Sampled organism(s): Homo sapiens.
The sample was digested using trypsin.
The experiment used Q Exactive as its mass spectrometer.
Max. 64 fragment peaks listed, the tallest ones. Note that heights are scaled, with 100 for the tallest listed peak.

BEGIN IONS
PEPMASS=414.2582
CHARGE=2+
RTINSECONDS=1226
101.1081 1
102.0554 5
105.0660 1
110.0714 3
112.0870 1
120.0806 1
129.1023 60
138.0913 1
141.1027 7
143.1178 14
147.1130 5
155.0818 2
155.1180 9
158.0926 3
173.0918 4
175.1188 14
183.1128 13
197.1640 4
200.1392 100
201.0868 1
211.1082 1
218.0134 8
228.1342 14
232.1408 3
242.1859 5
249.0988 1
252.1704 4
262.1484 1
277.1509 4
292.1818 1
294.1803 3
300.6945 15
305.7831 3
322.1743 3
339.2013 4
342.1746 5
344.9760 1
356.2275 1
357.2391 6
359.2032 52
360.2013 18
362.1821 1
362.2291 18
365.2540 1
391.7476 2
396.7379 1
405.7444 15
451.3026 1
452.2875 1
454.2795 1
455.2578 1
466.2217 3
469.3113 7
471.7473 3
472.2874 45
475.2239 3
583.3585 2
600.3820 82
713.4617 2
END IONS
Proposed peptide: NIKIPSR
Est. probability: 99%
Lower-ranked matches: none
Elemental formula: C36H66N12O10 | Calculated mass: 826.5025 Da | Bonds covered: 6 of 6 | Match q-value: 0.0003 | Source protein: Apolipoprotein B-100 (APOB, P04114) | Position in protein: 2638-2644 | Order not shown by the fragments: none
What each peak is: imm. K at 101.1081 | imm. R-NH3 at 112.0870 | y(1)-NH3 at 158.0926 | y(1) at 175.1188 | a(2) at 200.1392 | b(2)-NH3 at 211.1082 | b(2) at 228.1342 | int(IK) at 242.1859 | y(2) at 262.1484 | y(5)-NH3++ at 292.1818 | y(5)++ at 300.6945 | b(3)-NH3 at 339.2013 | y(3)-NH3 at 342.1746 | b(3) at 356.2275 | y(6)++ at 357.2391 | y(3) at 359.2032 | p-NH3++ at 405.7444 | b(4)-H2O at 451.3026 | b(4)-NH3 at 452.2875 | y(4)-H2O at 454.2795 | y(4)-NH3 at 455.2578 | b(4) at 469.3113 | y(4) at 472.2874 | y(5)-NH3 at 583.3585 | y(5) at 600.3820 | y(6) at 713.4617